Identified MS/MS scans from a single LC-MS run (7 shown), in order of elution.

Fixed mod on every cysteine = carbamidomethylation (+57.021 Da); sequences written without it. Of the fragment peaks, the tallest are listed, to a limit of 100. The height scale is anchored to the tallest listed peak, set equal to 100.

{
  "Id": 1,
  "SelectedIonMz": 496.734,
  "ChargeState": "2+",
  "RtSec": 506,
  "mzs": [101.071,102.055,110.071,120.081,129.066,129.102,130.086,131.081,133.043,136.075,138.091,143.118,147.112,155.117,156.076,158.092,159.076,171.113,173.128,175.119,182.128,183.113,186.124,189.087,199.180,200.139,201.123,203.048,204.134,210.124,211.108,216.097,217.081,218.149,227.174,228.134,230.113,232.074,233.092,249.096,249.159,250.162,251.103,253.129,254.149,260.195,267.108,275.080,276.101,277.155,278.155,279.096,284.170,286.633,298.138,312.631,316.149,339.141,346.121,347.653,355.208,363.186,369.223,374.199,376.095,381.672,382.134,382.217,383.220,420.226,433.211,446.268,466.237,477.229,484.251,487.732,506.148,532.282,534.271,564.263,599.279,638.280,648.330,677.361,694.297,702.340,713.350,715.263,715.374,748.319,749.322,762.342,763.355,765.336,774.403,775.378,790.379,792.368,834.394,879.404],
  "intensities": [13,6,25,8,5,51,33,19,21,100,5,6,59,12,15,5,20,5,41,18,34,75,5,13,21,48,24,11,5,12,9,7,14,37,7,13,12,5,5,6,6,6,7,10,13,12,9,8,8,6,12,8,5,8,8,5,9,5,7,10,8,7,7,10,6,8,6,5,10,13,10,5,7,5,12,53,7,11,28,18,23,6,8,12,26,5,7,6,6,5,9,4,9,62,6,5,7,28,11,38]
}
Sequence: QVACNCLK
Assignment confidence: confident
Cleavages seen: 6 of 7
Fragment assignments: a1 (101.071); y1-18 (129.102); y1-17 (130.086); imm C(cam) (133.043); y1 (147.112); a2 (200.139); b2-18 (210.124); b2-17 (211.108); b2 (228.134); y2 (260.195); y5-17^2 (339.141); y5^2 (347.653); y3 (420.226); p-18^2 (487.732); int(ACNC) (506.148); y4 (534.271); y5 (694.297); b6-18 (715.263); y6 (765.336)

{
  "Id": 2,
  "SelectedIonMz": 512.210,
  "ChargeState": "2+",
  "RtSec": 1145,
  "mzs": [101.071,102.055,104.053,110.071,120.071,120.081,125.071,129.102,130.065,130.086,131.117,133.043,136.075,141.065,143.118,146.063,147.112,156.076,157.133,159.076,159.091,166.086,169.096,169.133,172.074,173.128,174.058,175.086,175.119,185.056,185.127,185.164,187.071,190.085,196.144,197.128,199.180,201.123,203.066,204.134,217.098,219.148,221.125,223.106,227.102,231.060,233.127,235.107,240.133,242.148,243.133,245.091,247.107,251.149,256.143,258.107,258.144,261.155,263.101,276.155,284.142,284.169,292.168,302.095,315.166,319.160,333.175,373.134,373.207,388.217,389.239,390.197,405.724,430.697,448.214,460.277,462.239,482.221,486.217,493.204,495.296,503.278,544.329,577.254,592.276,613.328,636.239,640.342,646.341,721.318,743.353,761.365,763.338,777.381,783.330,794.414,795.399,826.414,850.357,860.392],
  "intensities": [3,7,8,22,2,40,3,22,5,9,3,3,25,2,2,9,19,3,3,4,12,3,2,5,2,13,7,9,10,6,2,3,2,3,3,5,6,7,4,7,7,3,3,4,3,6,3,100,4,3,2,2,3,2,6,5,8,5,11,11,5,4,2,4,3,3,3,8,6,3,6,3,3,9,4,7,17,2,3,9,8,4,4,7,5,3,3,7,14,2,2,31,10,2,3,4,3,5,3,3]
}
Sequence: [+42.0106]-MEEVCEGK
Assignment confidence: fairly confident
Cleavages seen: 7 of 7
Fragment assignments: imm E (102.055); imm M (104.053); y1-18 (129.102); y1-17 (130.086); imm C(cam) (133.043); a1 (146.063); y1 (147.112); b1 (174.058); y2 (204.134); y4^2 (247.107); y3-18 (315.166); y3 (333.175); y4 (493.204); y5 (592.276); y6 (721.318); y7 (850.357)

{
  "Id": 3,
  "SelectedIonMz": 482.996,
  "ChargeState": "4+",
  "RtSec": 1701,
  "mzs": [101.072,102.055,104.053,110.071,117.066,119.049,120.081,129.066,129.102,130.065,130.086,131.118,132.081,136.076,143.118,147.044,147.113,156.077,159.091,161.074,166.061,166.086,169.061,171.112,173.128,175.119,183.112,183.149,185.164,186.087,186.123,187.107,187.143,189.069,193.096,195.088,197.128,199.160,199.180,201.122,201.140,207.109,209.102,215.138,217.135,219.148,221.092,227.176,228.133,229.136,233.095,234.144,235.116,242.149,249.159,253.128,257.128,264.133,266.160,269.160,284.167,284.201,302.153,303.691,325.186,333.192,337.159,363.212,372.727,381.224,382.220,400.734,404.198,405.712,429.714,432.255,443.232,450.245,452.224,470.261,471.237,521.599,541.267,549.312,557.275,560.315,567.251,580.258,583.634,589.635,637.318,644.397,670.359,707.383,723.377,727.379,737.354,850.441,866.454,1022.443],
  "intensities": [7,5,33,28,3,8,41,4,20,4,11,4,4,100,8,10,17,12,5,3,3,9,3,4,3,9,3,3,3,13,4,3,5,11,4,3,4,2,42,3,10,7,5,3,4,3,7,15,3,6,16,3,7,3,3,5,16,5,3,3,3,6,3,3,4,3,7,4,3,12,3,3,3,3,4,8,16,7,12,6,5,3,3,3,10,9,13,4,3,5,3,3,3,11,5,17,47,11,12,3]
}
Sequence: YGQLGHGDLEDHLIPHK
Assignment confidence: fairly confident
Cleavages seen: 6 of 16
Fragment assignments: imm Q (101.072); imm E (102.055); imm H (110.071); y1-18 (129.102); y1-17 (130.086); imm Y (136.076); y1 (147.113); a2 (193.096); b2 (221.092); y2-18 (266.160); y2 (284.167); y3-18 (363.212); y6^2 (372.727); y3 (381.224); y11^2 (637.318)

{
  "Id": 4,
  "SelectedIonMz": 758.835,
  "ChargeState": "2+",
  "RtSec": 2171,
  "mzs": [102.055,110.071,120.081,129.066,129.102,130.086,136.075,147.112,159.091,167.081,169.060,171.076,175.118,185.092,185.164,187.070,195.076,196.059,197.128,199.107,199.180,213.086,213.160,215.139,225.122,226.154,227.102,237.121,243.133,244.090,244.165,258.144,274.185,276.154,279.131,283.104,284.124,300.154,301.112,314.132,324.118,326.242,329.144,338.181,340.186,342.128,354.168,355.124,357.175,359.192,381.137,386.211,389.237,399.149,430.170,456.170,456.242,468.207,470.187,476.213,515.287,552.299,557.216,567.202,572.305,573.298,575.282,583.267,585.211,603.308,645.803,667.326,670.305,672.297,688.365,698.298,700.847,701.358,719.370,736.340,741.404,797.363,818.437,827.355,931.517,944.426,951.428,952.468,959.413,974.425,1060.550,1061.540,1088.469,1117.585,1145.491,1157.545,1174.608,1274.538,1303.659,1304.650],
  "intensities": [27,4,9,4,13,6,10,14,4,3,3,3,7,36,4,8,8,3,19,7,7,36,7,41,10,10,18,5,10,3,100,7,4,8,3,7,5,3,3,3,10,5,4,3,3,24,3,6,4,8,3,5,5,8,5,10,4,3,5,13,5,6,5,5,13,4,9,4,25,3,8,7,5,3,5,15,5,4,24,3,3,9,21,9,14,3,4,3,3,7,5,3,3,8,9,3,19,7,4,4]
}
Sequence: EIEGNFCDYIEK
Assignment confidence: confident
Cleavages seen: 10 of 11
Fragment assignments: a1 (102.055); imm F (120.081); y1-18 (129.102); y1-17 (130.086); imm Y (136.075); y1 (147.112); a2 (215.139); b2-18 (225.122); b2 (243.133); y2-18 (258.144); y2 (276.154); int(EGN-18) (283.104); int(IEG) (300.154); int(EGN) (301.112); b3-18 (354.168); y3 (389.237); y4 (552.299); y5 (667.326); b6-18 (672.297); y6 (827.355); y7 (974.425); y8 (1088.469); y9 (1145.491); y10 (1274.538)
Likely interfering peptide: DPEGGEIVFGGVDPK [z=2] - b2 (213.086); y2 (244.165); b3 (342.128); y3 (359.192); b4 (399.149); b5 (456.170); y6 (572.305); b6 (585.211); b7 (698.298); y7 (719.370); b8 (797.363); y8 (818.437); y9 (931.517); b9 (944.426); y11 (1117.585); b12 (1157.545); y12 (1174.608)

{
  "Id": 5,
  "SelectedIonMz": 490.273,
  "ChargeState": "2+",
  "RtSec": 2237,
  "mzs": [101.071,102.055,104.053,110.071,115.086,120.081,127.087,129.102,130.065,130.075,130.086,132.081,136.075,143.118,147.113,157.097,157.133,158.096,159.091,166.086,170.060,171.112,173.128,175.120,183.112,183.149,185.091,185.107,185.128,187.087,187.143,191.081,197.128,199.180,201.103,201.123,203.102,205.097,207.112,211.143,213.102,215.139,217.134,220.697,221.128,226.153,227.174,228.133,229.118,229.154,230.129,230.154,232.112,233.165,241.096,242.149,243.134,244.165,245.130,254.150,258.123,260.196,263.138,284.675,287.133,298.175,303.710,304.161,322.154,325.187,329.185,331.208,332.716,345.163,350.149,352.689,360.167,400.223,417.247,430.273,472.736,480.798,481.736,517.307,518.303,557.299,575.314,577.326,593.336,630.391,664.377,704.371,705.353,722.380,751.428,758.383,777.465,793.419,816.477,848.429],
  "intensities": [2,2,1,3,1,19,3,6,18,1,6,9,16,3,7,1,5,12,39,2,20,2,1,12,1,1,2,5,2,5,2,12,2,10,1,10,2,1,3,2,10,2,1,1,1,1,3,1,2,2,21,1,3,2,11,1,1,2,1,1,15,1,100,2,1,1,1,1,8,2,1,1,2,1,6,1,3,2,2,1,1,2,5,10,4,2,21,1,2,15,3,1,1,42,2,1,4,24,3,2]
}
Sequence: YWISVGVR
Assignment confidence: confident
Cleavages seen: 6 of 7
Fragment assignments: imm Y (136.075); imm W (159.091); y1 (175.120); a2 (322.154); y3 (331.208); b2 (350.149); y7-17^2 (400.223); y4 (430.273); y5 (517.307); y6 (630.391); y7 (816.477)

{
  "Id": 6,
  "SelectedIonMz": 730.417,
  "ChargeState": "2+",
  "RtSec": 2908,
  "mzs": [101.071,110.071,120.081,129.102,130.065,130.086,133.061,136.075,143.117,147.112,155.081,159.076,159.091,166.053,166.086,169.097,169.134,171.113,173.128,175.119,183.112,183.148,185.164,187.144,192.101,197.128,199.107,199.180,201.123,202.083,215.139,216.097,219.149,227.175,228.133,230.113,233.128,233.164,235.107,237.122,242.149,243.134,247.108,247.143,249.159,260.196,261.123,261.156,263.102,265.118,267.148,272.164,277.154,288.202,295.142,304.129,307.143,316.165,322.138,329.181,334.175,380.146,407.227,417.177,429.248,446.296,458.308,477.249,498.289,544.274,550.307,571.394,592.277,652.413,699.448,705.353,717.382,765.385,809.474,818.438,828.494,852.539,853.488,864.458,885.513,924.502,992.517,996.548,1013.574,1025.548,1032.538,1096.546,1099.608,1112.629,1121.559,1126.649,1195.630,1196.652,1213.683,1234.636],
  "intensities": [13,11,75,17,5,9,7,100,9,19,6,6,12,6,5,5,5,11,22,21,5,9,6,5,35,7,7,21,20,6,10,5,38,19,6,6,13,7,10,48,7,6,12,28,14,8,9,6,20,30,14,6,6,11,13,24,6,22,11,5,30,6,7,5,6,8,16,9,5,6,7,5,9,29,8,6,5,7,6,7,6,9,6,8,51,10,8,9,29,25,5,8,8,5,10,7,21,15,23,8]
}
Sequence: VFSLQGEQLGIIR
Assignment confidence: confident
Cleavages seen: 10 of 12
Fragment assignments: imm Q (101.071); imm F (120.081); y1 (175.119); a2 (219.149); b2 (247.143); y2 (288.202); b3-18 (316.165); int(SLQ) (329.181); b3 (334.175); b4-18 (429.248); y4 (458.308); y9-18^2 (498.289); y5 (571.394); y6 (699.448); y7 (828.494); y8 (885.513); y9-17 (996.548); y9 (1013.574); y10 (1126.649); y11-17 (1196.652); y11 (1213.683)

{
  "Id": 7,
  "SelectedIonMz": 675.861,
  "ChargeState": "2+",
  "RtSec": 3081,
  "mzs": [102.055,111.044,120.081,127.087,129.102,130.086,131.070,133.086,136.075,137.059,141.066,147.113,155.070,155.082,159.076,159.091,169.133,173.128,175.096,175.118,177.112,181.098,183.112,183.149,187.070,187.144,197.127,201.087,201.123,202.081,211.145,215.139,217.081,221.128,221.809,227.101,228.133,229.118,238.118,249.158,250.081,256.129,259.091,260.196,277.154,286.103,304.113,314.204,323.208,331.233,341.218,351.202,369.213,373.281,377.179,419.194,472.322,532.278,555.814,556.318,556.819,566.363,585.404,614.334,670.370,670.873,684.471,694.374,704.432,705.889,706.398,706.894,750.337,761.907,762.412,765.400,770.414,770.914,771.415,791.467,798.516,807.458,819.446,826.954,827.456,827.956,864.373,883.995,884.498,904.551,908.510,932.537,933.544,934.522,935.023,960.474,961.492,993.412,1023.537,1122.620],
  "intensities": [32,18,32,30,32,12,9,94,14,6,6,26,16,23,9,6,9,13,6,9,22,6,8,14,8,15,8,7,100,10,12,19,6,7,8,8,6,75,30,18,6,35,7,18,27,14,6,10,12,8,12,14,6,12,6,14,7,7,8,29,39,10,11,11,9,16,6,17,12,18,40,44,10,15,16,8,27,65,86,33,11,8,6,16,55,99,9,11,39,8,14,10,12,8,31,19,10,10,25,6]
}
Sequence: DLVDTLSFEALK
Assignment confidence: confident
Cleavages seen: 8 of 11
Fragment assignments: imm E (102.055); imm F (120.081); y1-18 (129.102); y1-17 (130.086); y1 (147.113); a2 (201.123); b2 (229.118); y2 (260.196); y3-17 (314.204); y3 (331.233); y6 (694.374); y7 (807.458); y8 (908.510); y9 (1023.537)

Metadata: Sample organism: Arabidopsis thaliana. Conditions of this sample: material: anthers; time: flower stage 12-15; genotype: wild type; extract: anti-FLAG immunoprecipitation. The digestion used trypsin. Fragmentation was carried out by HCD, with LTQ as the instrument.